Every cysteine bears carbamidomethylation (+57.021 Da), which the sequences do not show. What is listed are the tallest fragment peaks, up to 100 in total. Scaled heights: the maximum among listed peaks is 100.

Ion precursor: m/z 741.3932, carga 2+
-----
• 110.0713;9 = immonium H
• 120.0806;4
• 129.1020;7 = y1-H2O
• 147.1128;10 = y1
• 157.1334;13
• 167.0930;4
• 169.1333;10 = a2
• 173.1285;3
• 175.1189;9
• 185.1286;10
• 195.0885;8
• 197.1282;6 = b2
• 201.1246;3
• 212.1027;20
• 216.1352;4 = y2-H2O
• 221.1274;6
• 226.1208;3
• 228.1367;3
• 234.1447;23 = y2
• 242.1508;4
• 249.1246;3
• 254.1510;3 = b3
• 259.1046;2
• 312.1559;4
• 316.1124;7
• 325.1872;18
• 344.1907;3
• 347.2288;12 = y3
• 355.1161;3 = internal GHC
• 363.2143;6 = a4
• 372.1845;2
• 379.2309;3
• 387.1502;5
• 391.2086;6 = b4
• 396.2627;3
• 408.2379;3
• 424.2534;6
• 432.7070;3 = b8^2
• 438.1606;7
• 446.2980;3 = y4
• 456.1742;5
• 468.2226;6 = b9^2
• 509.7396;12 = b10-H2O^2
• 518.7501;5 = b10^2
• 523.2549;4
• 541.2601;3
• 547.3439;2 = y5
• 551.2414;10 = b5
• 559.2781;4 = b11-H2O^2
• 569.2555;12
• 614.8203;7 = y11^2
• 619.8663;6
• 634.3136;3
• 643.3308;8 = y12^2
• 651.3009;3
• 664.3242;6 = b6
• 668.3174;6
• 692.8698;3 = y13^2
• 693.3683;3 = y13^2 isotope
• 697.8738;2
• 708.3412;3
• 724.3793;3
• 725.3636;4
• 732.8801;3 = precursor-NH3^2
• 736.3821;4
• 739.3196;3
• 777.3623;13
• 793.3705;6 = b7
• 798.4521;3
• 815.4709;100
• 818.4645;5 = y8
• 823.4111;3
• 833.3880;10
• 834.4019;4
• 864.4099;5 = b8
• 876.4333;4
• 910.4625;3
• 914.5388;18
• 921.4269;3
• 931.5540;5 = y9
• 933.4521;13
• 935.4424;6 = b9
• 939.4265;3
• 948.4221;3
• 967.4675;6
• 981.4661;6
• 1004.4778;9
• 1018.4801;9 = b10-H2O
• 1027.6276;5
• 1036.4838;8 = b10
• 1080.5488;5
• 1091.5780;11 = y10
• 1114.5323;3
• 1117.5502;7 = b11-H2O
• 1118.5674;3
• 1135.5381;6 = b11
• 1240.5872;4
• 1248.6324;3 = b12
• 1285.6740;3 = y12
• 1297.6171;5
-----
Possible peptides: {"PVGHCLEAATVLSK": "very high"}
Explained intensity: 36%
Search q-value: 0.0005
From protein: Pyruvate dehydrogenase E1 component subunit beta, mitochondrial (PDHB, P11966)
Residues: 245-258
Residues whose order the peaks leave open: none

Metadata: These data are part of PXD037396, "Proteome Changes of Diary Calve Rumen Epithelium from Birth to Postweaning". In terms of species, the sample is from Bos taurus. Sample details: strain: Holstein; material: rumen epithelium. The protease here was trypsin. MS2 spectra: HCD, acquired on Q Exactive HF.